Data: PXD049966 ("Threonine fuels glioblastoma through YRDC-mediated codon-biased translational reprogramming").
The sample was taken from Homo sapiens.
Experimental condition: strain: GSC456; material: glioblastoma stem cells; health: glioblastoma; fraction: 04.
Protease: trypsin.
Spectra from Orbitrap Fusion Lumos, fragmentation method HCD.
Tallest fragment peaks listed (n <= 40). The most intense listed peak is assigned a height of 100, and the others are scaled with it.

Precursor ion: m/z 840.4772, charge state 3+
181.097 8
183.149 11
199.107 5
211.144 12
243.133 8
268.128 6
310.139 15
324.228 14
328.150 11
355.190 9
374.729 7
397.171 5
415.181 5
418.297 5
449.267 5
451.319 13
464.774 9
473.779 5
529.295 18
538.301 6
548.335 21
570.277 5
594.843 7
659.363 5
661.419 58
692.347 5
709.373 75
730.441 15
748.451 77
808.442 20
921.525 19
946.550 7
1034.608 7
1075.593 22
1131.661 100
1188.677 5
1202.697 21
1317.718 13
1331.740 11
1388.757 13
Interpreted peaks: 181.097 [PT-H2O internal], 183.149 [PI-CO internal], 199.107 [PT internal], 211.144 [PI internal], 243.133 [EL internal], 310.139 [PTE-H2O internal], 324.228 [PIL internal], 328.150 [PTE internal], 355.190 [y6++], 415.181 [SPTE internal], 449.267 [b2], 548.335 [b3], 570.277 [PTELE internal], 661.419 [b4], 692.347 [y6-NH3], 709.373 [y6], 730.441 [b5-H2O], 748.451 [b5], 808.442 [y7], 921.525 [y8], 946.550 [b7], 1034.608 [y9], 1075.593 [b8], 1131.661 [y10], 1188.677 [b9], 1202.697 [y11], 1317.718 [b10], 1331.740 [y12], 1388.757 [b11]
Proposed sequence: [+304.2071]-GSVISPTELEAPILVPHTAQR (99%)
Formula: C106[13C]7H188N28[15N]2O34
Monoisotopic mass: 2518.4080 Da
Error: +0.7 ppm
Share of listed intensity explained: 87%
Backbone bonds with an ion: 13 of 20
Protein's organism: Homo sapiens
Observed mass: 2518.410 Da
Residues the ladder does not order: G1-S2, P6-T7, P16-R21